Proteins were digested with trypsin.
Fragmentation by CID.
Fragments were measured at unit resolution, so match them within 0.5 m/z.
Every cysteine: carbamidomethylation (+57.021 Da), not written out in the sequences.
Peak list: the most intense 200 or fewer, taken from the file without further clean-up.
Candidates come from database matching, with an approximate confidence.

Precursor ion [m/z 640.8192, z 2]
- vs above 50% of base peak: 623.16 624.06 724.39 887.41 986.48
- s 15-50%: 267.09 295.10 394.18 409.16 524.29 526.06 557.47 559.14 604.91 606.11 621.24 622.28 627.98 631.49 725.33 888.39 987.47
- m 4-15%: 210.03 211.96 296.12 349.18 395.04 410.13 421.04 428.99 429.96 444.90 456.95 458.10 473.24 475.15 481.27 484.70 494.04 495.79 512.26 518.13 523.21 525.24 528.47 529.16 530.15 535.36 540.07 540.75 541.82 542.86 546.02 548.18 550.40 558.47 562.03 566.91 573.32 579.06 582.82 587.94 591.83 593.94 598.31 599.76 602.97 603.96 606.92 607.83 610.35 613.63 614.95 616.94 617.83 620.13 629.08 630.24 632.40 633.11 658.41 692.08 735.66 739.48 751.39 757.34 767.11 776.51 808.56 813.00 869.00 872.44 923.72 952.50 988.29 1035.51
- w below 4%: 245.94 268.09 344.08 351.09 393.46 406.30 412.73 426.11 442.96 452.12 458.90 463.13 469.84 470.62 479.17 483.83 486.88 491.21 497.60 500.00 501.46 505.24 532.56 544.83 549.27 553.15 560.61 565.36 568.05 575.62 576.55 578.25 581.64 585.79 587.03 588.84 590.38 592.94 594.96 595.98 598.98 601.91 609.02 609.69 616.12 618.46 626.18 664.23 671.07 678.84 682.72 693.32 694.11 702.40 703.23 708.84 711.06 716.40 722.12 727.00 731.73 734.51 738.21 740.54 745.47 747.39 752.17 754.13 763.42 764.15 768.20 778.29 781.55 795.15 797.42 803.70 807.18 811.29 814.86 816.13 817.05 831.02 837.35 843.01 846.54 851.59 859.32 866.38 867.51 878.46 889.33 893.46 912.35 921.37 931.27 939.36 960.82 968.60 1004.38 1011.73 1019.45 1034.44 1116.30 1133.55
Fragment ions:
mz,ion
887.41,y7
986.48,y8
724.39,y6
295.10,b2
631.49,p-H2O 2+
987.47,y8 M+1
267.09,a2
394.18,b3
409.16,y3
888.39,y7 M+1
524.29,y4
725.33,y6 M+1
872.44,b7
757.34,b6
410.13,y3 M+1
1035.51,b8
395.04,b3 M+1
1133.55,y9
Best candidate: FFVYSLDYAR [very strong, 99%]
Modified residues: none; Monoisotopic mass: 1279.6237 Da; Precursor mass error: +0.1 ppm; Bonds covered: 7 of 9; Specificity: one end was not made by the enzyme; Residues the ladder does not order: S5-L6, A9-R10